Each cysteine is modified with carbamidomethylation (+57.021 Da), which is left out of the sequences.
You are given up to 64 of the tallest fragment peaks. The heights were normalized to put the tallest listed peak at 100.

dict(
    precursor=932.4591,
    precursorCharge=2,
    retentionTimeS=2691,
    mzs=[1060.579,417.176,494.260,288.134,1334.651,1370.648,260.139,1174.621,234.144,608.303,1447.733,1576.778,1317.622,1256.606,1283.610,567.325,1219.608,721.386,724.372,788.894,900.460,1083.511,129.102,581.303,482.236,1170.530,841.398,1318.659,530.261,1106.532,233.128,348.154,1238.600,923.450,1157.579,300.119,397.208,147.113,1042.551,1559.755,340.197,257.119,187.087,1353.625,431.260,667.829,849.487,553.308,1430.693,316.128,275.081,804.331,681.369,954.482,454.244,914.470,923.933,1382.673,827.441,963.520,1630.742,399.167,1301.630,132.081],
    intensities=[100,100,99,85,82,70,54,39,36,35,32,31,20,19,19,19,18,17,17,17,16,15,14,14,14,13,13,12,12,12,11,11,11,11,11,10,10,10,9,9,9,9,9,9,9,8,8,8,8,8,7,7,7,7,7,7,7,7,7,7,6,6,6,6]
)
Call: TWEICNPNKLNPYSK
Match probability: 0.99
Modifications: only the fixed ones
Molecular formula: C83H126N22O25S
Precursor mass error: +2.7 ppm
Intensity explained: 78%
Bonds covered: 13 of 14
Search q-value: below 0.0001
From protein: Amine oxidase (SMACR_00731, A0A8S9A3S4)
Location: 505-519
Precursor neutral mass: 1862.904 Da
Residues whose order the peaks leave open: T1-W2
Peaks accounted for: 129.102 is y_1-H2O, 147.113 is y_1, 234.144 is y_2, 260.139 is a_2, 275.081 is int(CN), 288.134 is b_2, 316.128 is int(WE), 340.197 is int(PNK), 348.154 is int(PYS), 397.208 is y_3, 399.167 is b_3-H2O, 417.176 is b_3, 494.260 is y_4, 530.261 is b_4, 567.325 is int(PNKLN), 608.303 is y_5, 667.829 is y_11^2, 721.386 is y_6, 724.372 is y_12^2, 788.894 is y_13^2, 804.331 is b_6, 849.487 is y_7, 923.450 is precursor-H2O^2, 963.520 is y_8, 1060.579 is y_9, 1174.621 is y_10, 1238.600 is b_10-H2O, 1256.606 is b_10, 1317.622 is y_11-NH3, 1334.651 is y_11, 1353.625 is b_11-NH3, 1370.648 is b_11, 1447.733 is y_12, 1559.755 is y_13-NH3, 1576.778 is y_13
Probable co-eluting peptide: STGVHVLSM[Oxidation]AASGSSGMLR (2+), giving 482.236 is b_5, 581.303 is b_6, 1170.530 is y_12, 1283.610 is y_13, 1382.673 is y_14

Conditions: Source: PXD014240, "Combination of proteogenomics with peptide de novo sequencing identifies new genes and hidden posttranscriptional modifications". The sample under study is from Sordaria macrospora. Conditions of this sample: strain: R19027 (wild type); genotype: wild type; genome: PRJNA391581; material: mycelium; time: 7 days; medium: BMM liquid medium; method: trypsin digestion, pH 8. Proteolytic enzyme: trypsin.